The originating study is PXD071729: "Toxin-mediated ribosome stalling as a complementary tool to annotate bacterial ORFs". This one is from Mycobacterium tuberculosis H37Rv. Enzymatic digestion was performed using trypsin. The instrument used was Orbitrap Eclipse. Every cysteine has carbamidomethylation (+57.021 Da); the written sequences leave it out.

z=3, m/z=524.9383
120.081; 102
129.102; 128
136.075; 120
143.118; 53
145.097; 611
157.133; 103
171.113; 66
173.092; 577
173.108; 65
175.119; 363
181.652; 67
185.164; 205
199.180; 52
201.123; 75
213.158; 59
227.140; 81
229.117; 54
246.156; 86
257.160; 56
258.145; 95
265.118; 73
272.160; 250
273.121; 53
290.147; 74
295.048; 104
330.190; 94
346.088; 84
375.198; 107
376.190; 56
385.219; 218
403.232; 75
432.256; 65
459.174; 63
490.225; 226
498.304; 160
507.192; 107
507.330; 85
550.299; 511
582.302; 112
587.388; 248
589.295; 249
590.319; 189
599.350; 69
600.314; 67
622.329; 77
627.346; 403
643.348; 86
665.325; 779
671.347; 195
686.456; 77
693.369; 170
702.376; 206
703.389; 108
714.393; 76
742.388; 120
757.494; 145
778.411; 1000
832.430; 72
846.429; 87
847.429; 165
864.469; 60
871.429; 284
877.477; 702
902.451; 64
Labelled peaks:
* 175.119 = y1
* 246.156 = y2
* 375.198 = y3
* 490.225 = y4
* 589.295 = y5
* 702.376 = y6
* 902.451 = y8
* 385.219 = b3
* 600.314 = b6
* 671.347 = b7
* 742.388 = b8
* 871.429 = b9
* 582.302 = b6-H2O
* 643.348 = a7
* 714.393 = a8
Top candidate: RDLGASAAELVDEAR
Certainty: 99%
Modified residues: none | Matched intensity: 22% | Backbone bonds with an ion: 10 of 14 | Organism: Mycobacterium tuberculosis | Order not fixed by the main ion series: R1-L3, G4-S6
Probably co-isolated: TAVLDFIDR (2+), giving b2 173.092, b3 272.160, y2 290.147, y3 403.232, y4 550.299, y5 665.325, y6 778.411, y7 877.477